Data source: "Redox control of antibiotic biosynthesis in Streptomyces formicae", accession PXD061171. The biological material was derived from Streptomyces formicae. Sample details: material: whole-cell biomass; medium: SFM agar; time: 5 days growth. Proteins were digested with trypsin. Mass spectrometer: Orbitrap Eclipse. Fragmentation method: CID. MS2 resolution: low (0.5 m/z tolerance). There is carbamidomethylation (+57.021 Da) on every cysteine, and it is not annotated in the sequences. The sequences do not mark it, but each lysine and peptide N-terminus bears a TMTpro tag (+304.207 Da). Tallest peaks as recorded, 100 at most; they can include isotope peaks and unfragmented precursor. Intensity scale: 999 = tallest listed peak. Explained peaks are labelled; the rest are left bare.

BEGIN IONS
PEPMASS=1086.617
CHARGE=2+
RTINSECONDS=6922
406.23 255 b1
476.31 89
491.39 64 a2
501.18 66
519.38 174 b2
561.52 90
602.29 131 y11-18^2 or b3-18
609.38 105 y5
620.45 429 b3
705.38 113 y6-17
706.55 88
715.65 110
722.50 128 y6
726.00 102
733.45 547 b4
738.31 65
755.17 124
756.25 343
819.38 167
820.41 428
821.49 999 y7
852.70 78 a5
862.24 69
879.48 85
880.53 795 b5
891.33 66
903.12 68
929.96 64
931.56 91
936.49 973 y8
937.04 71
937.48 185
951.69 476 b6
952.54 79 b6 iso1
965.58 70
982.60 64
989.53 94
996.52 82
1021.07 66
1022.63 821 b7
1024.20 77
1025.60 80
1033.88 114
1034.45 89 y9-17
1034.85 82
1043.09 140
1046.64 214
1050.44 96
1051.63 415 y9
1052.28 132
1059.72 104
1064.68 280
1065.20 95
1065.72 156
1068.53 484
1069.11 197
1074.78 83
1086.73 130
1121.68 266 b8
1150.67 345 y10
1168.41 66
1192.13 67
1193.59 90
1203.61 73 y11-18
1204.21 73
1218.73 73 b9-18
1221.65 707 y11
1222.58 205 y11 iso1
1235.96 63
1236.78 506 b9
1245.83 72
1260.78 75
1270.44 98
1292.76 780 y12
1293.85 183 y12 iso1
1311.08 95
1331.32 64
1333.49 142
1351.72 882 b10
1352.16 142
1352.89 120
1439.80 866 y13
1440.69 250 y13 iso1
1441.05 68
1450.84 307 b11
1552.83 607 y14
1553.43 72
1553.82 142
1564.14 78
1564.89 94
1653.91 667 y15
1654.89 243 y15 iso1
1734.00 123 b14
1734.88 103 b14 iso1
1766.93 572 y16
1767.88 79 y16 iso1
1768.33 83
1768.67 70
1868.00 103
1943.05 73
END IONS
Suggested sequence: TITLFAAVDDVLGLTYR
Estimated confidence: 0.99
Mods: only the fixed ones
Formula: C94[13C]7H163N21[15N]2O29
Monoisotopic mass: 2171.2163 Da
Share of listed intensity explained: 67%
Bonds covered: 13 of 16
Protein: Uncharacterized protein (KY5_6407c, A0A291QJ05)
Organism: Streptomyces formicae
Precursor neutral mass: 2171.219 Da
Order not shown by the fragments: G13-L14, T15-R17